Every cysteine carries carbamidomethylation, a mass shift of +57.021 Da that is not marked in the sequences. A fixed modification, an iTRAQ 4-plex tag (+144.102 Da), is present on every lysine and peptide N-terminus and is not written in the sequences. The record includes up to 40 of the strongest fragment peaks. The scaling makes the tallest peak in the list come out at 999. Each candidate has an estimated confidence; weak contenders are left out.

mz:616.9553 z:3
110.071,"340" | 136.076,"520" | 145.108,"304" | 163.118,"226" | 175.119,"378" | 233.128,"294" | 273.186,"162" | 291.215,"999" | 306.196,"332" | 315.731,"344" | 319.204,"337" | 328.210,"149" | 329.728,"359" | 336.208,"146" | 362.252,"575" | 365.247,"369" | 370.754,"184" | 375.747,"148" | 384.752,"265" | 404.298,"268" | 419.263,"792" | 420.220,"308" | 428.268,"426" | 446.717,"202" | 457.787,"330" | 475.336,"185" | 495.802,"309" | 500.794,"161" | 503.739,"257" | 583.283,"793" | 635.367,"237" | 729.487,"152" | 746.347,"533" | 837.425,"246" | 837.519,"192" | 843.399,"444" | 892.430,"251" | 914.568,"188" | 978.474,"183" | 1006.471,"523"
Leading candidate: RFEEEGNPYYSSAR
Probability: 90%
Modifications: only the fixed ones | Elemental formula: C78[13C]3H117N22[15N]O27 | Theoretical neutral mass: 1847.8560 Da | Intensity explained: 35% | Cleavages seen: 6 of 13 | Organism: Mus musculus | Measured neutral mass: 1847.844 Da
Peak labels: y1 = 175.119; y4 = 420.220; y5 = 583.283; y6 = 746.347; y7 = 843.399; b6 = 892.430; b6^2 = 446.717; b7 = 1006.471; b7^2 = 503.739; a7 = 978.474; imm(Y) = 136.076; intact tag = 145.108

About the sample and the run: This sample is of Mus musculus origin. Sample conditions: material: sperm; itraq mix: Cmtm4 knockout and wild type. Proteins were digested with trypsin. Spectra were acquired on Q Exactive.